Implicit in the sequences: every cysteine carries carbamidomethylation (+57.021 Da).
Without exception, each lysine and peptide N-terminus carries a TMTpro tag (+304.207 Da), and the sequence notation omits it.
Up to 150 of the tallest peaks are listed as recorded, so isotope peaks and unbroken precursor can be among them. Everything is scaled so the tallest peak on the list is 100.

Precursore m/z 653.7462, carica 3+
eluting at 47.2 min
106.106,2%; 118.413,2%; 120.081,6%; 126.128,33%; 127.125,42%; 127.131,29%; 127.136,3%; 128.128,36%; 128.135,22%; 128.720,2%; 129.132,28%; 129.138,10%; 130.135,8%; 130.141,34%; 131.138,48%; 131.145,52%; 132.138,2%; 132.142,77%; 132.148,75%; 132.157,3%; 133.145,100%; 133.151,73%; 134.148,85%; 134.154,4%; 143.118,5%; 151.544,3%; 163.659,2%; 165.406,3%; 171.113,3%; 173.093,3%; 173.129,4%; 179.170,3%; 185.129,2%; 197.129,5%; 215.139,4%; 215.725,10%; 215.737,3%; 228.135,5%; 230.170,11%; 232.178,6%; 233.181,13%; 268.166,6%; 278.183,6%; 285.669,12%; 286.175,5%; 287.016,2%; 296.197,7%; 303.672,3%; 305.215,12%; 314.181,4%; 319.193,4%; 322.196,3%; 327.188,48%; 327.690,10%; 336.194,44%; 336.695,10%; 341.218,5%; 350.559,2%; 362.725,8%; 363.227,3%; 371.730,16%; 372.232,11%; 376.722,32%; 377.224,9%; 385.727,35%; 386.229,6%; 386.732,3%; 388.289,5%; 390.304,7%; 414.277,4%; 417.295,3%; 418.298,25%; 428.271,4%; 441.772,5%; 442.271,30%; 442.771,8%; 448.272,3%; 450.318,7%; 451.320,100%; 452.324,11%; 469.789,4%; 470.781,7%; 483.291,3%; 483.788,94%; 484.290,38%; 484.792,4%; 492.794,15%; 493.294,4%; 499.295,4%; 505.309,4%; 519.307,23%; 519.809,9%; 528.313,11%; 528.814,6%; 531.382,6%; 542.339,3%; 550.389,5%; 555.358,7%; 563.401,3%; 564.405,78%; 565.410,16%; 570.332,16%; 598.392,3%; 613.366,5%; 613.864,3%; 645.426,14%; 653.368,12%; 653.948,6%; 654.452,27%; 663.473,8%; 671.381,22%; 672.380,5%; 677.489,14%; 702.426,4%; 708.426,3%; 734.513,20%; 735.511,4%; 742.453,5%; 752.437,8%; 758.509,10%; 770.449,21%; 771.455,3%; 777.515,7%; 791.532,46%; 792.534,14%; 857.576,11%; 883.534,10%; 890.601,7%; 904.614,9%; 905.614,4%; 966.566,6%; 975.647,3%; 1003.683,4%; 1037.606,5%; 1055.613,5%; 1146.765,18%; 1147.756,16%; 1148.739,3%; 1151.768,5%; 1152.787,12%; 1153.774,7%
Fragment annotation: 451.320 is y1 +K; 564.405 is y2 +L; 677.489 is y3 +I; 734.513 is y4 +G; 791.532 is y5 +G; 904.614 is y6 +L; 975.647 is y7 +A; 442.271 is b1 +H; 499.295 is b2 +G; 570.332 is b3 +A; 285.669 is b3(2+); 671.381 is b4 +T; 336.194 is b4(2+); 770.449 is b5 +V; 385.727 is b5(2+); 883.534 is b6 +L; 492.794 is b7(2+) +T; 1055.613 is b8 +A; 528.313 is b8(2+); 613.366 is b10(2+) +LG; 327.188 is b4-18(2+); 752.437 is b5-18; 376.722 is b5-18(2+); 966.566 is b7-18; 483.788 is b7-18(2+); 1037.606 is b8-18; 519.307 is b8-18(2+); 414.277 is a1; 542.339 is a3; 742.453 is a5; 143.118 is internal LG-28; 171.113 is internal LG; 173.093 is internal AT; 185.129 is internal AL; 197.129 is internal LT-18; 215.139 is internal LT; 228.135 is internal LGG; 268.166 is internal LTA-18; 286.175 is internal LTA; 341.218 is internal LGGI; 305.215 is intact tag; 126.128 is reporter; 127.125 is reporter; 127.131 is reporter; 127.136 is reporter; 128.128 is reporter; 128.135 is reporter; 129.132 is reporter; 129.138 is reporter; 130.135 is reporter; 130.141 is reporter; 131.138 is reporter; 131.145 is reporter; 132.138 is reporter; 132.142 is reporter; 132.148 is reporter; 133.145 is reporter; 133.151 is reporter; 134.148 is reporter; 134.154 is reporter; 327.690 is b4-18(2+) 13C; 336.695 is b4(2+) 13C; 377.224 is b5-18(2+) 13C; 386.229 is b5(2+) 13C; 386.732 is b5(2+) 13C2; 452.324 is y1 13C; 484.290 is b7-18(2+) 13C; 484.792 is b7-18(2+) 13C2; 493.294 is b7(2+) 13C; 519.809 is b8-18(2+) 13C; 528.814 is b8(2+) 13C; 565.410 is y2 13C; 613.864 is b10(2+) 13C; 672.380 is b4 13C; 735.511 is y4 13C; 771.455 is b5 13C; 792.534 is y5 13C; 905.614 is y6 13C
First choice: HGATVLTALGGILK
Probability correct: 0.99
Modifications: only the fixed ones
Elemental formula: C77[13C]14H157N19[15N]4O23
Monoisotopic mass: 1958.2174 Da
Error: -0.3 ppm
Bond coverage: 13 of 13
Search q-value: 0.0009
Protein match: Myoglobin (MB, P02144)
Position in protein: 65-78
Precursor neutral mass: 1958.217 Da

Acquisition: Taxonomy: Homo sapiens. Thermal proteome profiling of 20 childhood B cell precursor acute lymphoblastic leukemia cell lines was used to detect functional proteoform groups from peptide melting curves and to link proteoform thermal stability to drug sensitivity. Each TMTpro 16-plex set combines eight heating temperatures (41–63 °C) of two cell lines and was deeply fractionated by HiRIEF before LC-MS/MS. Experimental condition: material: cells; health: childhood B cell precursor acute lymphoblastic leukemia; extract: soluble protein after heat treatment; fraction: 56. The enzyme used for digestion was trypsin. Acquisition details: instrument Q Exactive HF, fragmentation HCD.